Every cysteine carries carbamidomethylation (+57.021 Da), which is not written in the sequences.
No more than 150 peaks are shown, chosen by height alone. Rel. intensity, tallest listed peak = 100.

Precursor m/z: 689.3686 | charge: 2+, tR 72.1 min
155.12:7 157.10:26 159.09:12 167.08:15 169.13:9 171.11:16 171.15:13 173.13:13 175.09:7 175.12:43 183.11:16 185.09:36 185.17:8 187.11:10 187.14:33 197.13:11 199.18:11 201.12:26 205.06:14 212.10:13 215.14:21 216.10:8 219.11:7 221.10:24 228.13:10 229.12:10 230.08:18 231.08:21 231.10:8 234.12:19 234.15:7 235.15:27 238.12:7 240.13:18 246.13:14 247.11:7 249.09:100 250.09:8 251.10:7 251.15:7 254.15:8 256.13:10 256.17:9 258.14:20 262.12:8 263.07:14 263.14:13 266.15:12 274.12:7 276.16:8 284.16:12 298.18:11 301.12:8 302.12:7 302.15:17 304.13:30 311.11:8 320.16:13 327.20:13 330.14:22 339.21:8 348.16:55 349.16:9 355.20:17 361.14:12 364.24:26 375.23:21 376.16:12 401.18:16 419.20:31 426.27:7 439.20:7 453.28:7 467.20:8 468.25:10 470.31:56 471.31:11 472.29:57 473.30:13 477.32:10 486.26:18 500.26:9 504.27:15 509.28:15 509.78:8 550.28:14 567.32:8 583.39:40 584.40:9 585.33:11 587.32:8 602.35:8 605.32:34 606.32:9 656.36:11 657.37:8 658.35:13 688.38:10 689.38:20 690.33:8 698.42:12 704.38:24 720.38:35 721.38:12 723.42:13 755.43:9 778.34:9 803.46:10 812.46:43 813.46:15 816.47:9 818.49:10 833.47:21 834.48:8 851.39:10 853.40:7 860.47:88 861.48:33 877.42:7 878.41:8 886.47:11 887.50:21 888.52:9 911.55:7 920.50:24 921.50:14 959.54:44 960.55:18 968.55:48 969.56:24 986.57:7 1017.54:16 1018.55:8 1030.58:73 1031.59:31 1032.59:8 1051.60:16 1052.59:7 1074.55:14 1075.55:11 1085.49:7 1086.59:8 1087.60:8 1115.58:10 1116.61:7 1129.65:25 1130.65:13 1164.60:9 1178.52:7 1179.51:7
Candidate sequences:
  VYM[+15.9949]GVNDIPVVR | 99%
Mods: oxidation on M3; Elemental formula: C61H100N16O18S; Error: +7.6 ppm; Cleavages seen: 8 of 11; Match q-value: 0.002; Observed mass: 1376.723 Da
Marked peaks: y(1) (175.12); y(4) (470.31); y(5) (583.39); y(6) (698.42); y(7) (812.46); y(9) (968.55); y(10) (1115.58); b(2) (263.14); b(4) (467.20); y(4)-NH3 (453.28); y(10)-CH4SO (1051.60); a(2) (235.15); a(4) (439.20); parent-CH4SO^2 (657.37); y(4) iso1 (471.31); y(5) iso1 (584.40); y(7) iso1 (813.46); y(9) iso1 (969.56); y(10)-CH4SO iso1 (1052.59)

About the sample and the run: Proteolysis was carried out with trypsin. Instrument = Q Exactive.